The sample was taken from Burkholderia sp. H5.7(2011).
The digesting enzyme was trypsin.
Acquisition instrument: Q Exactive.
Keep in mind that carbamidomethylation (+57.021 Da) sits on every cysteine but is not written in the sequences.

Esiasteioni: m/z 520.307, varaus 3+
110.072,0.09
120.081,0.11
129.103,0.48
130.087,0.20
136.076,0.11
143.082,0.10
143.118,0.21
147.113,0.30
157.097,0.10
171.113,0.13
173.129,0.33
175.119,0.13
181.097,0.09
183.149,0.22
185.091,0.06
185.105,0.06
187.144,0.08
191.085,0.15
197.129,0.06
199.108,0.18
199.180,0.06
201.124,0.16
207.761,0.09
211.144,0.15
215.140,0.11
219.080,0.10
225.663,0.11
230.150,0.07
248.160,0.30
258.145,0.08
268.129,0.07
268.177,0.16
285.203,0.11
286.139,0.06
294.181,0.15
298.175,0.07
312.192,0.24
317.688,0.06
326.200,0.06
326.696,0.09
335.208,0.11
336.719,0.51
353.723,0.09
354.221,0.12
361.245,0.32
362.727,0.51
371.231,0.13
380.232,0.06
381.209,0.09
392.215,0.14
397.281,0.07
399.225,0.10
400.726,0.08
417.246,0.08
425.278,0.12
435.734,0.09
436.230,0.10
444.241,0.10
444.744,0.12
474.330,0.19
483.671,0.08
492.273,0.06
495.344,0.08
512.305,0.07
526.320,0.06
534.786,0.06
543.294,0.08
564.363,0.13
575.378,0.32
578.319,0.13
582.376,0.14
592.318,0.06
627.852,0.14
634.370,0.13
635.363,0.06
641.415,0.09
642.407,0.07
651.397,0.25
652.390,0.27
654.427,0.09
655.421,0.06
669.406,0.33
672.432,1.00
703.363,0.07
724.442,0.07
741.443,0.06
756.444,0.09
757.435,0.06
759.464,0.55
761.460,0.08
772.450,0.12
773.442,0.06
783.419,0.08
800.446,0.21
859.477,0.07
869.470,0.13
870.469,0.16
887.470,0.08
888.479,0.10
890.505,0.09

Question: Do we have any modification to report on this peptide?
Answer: No, none to report.

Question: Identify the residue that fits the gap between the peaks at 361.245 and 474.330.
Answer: Measured gap 113.085 versus residue mass 113.084: a match to leucine or isoleucine (L/I).

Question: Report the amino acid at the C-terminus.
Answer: Lysine (K).

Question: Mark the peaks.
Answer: 147.11 -> y1, 248.16 -> y2, 361.25 -> y3, 474.33 -> y4, 575.38 -> y5, 672.43 -> y6, 336.72 -> y6^2, 759.46 -> y7, 380.23 -> y7^2, 890.51 -> y8, 285.20 -> b2, 495.34 -> b4, 582.38 -> b5, 669.41 -> b6, 335.21 -> b6^2, 800.45 -> b7, 400.73 -> b7^2, 887.47 -> b8, 444.24 -> b8^2, 543.29 -> b10^2, 129.10 -> y1-18, 130.09 -> y1-17, 230.15 -> y2-18, 371.23 -> y7-18^2, 268.18 -> b2-17, 564.36 -> b5-18, 651.40 -> b6-18, 326.20 -> b6-18^2, 326.70 -> b6-17^2, 783.42 -> b7-17, 392.22 -> b7-17^2, 869.47 -> b8-18, 435.73 -> b8-17^2, 534.79 -> b10-17^2, 641.42 -> a6, 772.45 -> a7, 157.10 -> SP-28 internal, 171.11 -> PT-28 internal, 173.13 -> LS-28 internal, 181.10 -> PT-18 internal, 183.15 -> PL-28 internal, 185.09 -> SP internal, 187.14 -> TI-28 internal, 191.09 -> SM-28 internal, 197.13 -> TI-18 internal, 199.11 -> PT internal, 201.12 -> LS internal, 211.14 -> PL internal, 215.14 -> TI internal, 219.08 -> SM internal, 268.13 -> SPT-18 internal, 286.14 -> SPT internal, 294.18 -> PTI-18 internal, 298.18 -> PLS internal, 312.19 -> PTI internal, 399.23 -> SPTI internal, 425.28 -> PTIL internal

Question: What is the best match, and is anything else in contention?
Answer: KRPLSSMSPTILTK
Match confidence: 99%